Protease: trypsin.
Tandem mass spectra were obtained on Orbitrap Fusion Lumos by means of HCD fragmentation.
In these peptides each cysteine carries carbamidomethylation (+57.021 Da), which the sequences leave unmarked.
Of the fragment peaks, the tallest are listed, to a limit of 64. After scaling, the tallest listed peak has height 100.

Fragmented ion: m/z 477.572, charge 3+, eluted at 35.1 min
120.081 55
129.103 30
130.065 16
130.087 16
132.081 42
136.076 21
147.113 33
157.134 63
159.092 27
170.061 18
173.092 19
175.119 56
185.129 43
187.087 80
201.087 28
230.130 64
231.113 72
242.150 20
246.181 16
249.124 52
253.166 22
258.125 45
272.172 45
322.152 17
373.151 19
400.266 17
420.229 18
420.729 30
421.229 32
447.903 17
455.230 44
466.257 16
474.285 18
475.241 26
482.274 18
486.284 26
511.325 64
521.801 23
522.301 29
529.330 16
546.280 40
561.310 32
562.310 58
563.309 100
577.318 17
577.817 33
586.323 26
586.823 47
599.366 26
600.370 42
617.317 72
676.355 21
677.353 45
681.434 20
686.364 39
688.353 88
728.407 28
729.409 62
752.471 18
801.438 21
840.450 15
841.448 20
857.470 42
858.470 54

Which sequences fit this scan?
LAAGSDDLAAAYHR [99%]

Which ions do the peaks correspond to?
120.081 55 unassigned
129.103 30 unassigned
130.065 16 unassigned
130.087 16 unassigned
132.081 42 unassigned
136.076 21 imm Y
147.113 33 unassigned
157.134 63 a2
159.092 27 unassigned
170.061 18 unassigned
173.092 19 unassigned
175.119 56 y1
185.129 43 b2
187.087 80 unassigned
201.087 28 unassigned
230.130 64 unassigned
231.113 72 unassigned
242.150 20 unassigned
246.181 16 unassigned
249.124 52 unassigned
253.166 22 unassigned
258.125 45 unassigned
272.172 45 unassigned
322.152 17 unassigned
373.151 19 unassigned
400.266 17 unassigned
420.229 18 unassigned
420.729 30 unassigned
421.229 32 unassigned
447.903 17 unassigned
455.230 44 unassigned
466.257 16 unassigned
474.285 18 unassigned
475.241 26 y3
482.274 18 unassigned
486.284 26 unassigned
511.325 64 unassigned
521.801 23 unassigned
522.301 29 unassigned
529.330 16 unassigned
546.280 40 y4
561.310 32 unassigned
562.310 58 unassigned
563.309 100 unassigned
577.318 17 unassigned
577.817 33 unassigned
586.323 26 unassigned
586.823 47 unassigned
599.366 26 unassigned
600.370 42 unassigned
617.317 72 y5
676.355 21 unassigned
677.353 45 unassigned
681.434 20 unassigned
686.364 39 unassigned
688.353 88 y6
728.407 28 unassigned
729.409 62 unassigned
752.471 18 unassigned
801.438 21 y7
840.450 15 unassigned
841.448 20 unassigned
857.470 42 unassigned
858.470 54 unassigned

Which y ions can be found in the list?
y1, y3, y4, y5, y6 and y7.

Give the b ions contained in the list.
b2.